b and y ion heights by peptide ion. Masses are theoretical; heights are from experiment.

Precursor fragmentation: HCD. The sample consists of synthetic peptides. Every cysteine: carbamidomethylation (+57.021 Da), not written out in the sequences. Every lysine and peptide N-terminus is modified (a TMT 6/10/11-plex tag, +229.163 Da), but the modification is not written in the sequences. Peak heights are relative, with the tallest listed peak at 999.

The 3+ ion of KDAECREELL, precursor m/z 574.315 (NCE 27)
132.102 70 y1
245.186 40 y2
294.218 70 b1(2+)
351.731 999 b2(2+)
387.250 60 b3(2+)
451.771 270 b4(2+)
531.786 40 b5(2+)
738.880 70 b8(2+)
795.422 100 b9(2+)
819.403 100 y6
1019.483 290 y8

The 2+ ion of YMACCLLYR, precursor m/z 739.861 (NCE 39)
175.119 999 y1
338.182 150 y2
393.234 599 b1
451.266 120 y3
524.274 450 b2
564.350 150 y4
595.311 539 b3
724.381 150 y5
755.342 420 b4
884.412 250 y6
915.372 789 b5
955.449 230 y7
1028.457 420 b6
1086.489 470 y8
1141.541 150 b7

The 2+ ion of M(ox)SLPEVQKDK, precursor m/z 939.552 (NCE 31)
376.276 679 y1
377.206 140 b1
464.238 150 b2
491.303 90 y2
538.347 50 y5(2+)
577.322 529 b3
651.395 270 y7(2+)
694.405 60 b8(2+)
707.937 80 y8(2+)
751.453 130 y9(2+)
751.918 320 b9(2+)
803.417 110 b5
848.561 100 y3
902.485 70 b6
976.619 150 y4
1030.544 20 b7
1075.688 140 y5
1204.730 30 y6
1301.783 999 y7
1387.802 30 b8
1414.867 80 y8
1501.899 170 y9
1502.829 250 b9

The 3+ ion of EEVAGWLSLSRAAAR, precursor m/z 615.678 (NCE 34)
175.119 729 y1
246.156 40 y2
272.669 20 y5(2+)
316.185 50 y6(2+)
317.193 40 y3
359.213 170 b1
372.727 60 y7(2+)
388.230 210 y4
416.243 70 y8(2+)
472.785 40 y9(2+)
488.255 240 b2
565.825 40 y10(2+)
587.324 290 b3
594.336 160 y11(2+)
629.854 150 y12(2+)
631.363 60 y6
658.361 340 b4
679.389 260 y13(2+)
715.382 999 b5
729.401 110 b11(2+)
743.910 280 y14(2+)
764.920 60 b12(2+)
800.438 270 b13(2+)
831.480 100 y8
835.957 430 b14(2+)
901.462 509 b6
1014.546 120 b7
1101.578 70 b8

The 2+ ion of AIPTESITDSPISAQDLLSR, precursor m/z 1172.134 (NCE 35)
175.119 70 y1
262.151 30 y2
301.207 999 b1
375.235 30 y3
414.291 949 b2
488.319 380 y4
511.344 10 b3
603.346 50 y5
612.392 40 b4
731.405 30 y6
741.434 110 b5
802.442 40 y7
828.466 90 b6
889.474 80 y8
941.551 70 b7
965.492 20 y18(2+)
1002.558 20 y9
1022.034 10 y19(2+)
1042.598 30 b8
1099.611 170 y10
1157.625 200 b9
1186.643 689 y11
1244.657 90 b10
1301.670 90 y12
1402.717 170 y13
1454.794 30 b12
1515.801 50 y14
1541.826 10 b13
1602.833 120 y15
1731.876 40 y16
1832.924 30 y17
1855.949 20 b16
1929.976 460 y18

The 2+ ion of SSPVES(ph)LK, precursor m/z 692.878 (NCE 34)
317.202 629 b1
376.276 699 y1
404.234 999 b2
489.360 589 y2
491.265 30 y6(2+)
501.287 30 b3
600.355 290 b4
656.358 60 y3
729.398 340 b5
981.522 60 y6
1068.554 20 y7

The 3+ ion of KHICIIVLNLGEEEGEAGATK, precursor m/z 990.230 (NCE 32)
362.747 77 b2(2+)
376.276 461 y1
419.289 128 b3(2+)
477.323 205 y2
499.305 487 b4(2+)
548.361 51 y3
555.847 743 b5(2+)
587.428 51 b1
605.382 282 y4
612.389 999 b6(2+)
661.923 717 b7(2+)
676.419 256 y5
718.465 205 b8(2+)
724.487 77 b2
775.486 282 b9(2+)
805.462 77 y6
832.028 77 b10(2+)
837.571 51 b3
860.539 26 b11(2+)
862.483 256 y7
991.526 179 y8
997.602 51 b4
1054.103 51 b14(2+)
1110.686 77 b5
1120.568 102 y9
1223.770 77 b6
1249.611 51 y10
1306.632 179 y11
1322.838 77 b7
1419.716 77 y12
1549.965 26 b9
1646.844 26 y14

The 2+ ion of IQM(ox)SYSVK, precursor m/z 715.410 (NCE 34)
343.254 999 b1
376.276 859 y1
471.313 529 b2
475.344 250 y2
562.376 420 y3
618.348 90 b3
705.380 90 b4
725.440 440 y4
812.472 500 y5
868.444 100 b5
955.476 90 b6
959.507 120 y6
1054.544 170 b7
1087.566 240 y7